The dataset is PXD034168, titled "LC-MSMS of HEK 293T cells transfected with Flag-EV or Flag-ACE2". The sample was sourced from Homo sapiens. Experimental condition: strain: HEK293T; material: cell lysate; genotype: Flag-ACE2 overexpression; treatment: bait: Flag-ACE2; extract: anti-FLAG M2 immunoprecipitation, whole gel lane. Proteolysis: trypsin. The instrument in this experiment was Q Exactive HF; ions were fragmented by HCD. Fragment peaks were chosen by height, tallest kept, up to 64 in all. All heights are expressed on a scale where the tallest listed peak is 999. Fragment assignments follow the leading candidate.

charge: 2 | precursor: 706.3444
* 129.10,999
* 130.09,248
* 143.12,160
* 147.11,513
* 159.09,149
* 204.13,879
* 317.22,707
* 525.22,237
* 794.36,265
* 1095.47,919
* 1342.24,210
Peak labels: 147.11: y1 | 204.13: y2 | 317.22: y3 | 525.22: b4 | 794.36: b7 | 1095.47: b9 | 129.10: y1-H2O | 130.09: y1-NH3 | 159.09: imm(W)
Best match: [+57.0215]-AVC[+57.0215]HPTAWDLGK (confidence 0.20); else AVC[+57.0215]H[+57.0215]PTAWDLGK (confidence 0.20); else another sequence or form (confidence 0.60)